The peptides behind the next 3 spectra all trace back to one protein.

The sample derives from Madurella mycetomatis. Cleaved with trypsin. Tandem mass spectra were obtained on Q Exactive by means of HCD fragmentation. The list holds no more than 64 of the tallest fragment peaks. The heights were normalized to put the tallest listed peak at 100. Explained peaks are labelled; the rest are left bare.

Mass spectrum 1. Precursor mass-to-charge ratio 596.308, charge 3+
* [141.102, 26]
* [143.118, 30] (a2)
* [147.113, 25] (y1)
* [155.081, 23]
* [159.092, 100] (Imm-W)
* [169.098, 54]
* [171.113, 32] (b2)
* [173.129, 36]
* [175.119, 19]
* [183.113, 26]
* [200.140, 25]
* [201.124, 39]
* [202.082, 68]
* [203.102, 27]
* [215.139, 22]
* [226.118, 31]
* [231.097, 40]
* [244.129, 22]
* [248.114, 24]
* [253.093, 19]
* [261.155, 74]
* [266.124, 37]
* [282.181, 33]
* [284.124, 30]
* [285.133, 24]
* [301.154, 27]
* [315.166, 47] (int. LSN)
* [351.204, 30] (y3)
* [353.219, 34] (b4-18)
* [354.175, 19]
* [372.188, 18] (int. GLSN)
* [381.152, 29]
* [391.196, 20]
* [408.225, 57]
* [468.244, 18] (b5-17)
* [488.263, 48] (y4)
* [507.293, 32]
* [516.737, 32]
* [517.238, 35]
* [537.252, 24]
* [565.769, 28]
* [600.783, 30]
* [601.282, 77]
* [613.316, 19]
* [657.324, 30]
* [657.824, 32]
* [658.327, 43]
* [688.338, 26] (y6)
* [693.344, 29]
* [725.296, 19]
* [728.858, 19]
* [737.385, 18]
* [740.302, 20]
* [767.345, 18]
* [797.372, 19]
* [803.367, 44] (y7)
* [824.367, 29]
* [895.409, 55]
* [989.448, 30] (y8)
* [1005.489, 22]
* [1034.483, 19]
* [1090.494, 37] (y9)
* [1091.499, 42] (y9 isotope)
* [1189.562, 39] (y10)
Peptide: IGLSNIVTWDEAHFGK, confident, 99%

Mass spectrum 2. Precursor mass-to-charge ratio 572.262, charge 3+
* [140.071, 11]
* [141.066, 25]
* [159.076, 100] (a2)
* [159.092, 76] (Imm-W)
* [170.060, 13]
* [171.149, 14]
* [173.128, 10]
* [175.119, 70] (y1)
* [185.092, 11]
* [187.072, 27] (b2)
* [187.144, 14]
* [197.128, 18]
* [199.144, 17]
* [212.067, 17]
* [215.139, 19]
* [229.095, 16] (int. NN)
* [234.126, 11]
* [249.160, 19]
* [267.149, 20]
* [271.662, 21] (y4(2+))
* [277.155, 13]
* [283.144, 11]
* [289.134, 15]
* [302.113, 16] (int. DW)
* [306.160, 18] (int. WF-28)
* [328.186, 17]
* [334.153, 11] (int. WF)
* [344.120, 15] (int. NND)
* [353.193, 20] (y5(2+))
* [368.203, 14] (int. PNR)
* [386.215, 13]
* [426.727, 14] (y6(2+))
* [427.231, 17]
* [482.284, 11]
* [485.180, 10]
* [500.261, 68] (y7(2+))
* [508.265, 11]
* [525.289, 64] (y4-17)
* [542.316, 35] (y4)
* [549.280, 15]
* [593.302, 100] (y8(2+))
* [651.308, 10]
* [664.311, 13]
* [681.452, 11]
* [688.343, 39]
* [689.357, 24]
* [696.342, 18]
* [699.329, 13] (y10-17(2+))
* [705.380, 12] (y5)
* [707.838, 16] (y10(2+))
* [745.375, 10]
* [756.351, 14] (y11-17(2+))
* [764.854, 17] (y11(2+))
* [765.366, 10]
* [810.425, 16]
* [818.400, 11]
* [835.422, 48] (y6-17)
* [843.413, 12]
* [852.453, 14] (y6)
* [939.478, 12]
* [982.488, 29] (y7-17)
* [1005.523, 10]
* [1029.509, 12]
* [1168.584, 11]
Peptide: DANNDWFFYPNRR, confident, 99%

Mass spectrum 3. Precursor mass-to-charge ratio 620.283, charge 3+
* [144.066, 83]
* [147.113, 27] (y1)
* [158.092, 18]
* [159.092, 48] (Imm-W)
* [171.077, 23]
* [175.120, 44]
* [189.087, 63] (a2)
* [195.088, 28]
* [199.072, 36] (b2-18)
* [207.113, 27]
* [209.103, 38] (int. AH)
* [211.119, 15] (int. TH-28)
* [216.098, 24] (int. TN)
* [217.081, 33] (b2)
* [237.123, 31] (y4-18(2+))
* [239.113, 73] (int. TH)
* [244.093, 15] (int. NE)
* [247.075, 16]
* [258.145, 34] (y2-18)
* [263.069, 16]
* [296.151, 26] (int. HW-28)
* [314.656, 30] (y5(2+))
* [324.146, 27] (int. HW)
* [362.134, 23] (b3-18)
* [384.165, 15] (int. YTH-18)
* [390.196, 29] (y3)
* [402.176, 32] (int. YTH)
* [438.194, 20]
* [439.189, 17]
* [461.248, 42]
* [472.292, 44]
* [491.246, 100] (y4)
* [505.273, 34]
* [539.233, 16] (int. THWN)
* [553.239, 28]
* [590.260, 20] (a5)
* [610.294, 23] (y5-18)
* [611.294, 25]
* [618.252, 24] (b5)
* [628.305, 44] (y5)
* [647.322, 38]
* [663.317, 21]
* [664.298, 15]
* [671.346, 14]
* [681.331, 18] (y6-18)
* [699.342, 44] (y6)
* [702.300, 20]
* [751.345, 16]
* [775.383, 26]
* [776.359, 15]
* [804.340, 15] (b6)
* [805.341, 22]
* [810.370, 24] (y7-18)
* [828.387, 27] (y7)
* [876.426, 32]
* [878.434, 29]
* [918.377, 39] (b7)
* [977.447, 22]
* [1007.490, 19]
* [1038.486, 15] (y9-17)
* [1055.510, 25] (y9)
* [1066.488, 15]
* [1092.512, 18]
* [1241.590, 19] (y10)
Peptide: DTYTHWNIEAHTNEK, confident, 99%

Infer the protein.
Dolichyl-phosphate-mannose--protein mannosyltransferase (MMYC01_201414, A0A175WBP6).

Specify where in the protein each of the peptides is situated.
IGLSNIVTWDEAHFGK (79-94), DANNDWFFYPNRR (380-392), DTYTHWNIEAHTNEK (514-528).

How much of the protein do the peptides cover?
44 of 743 residues (6%).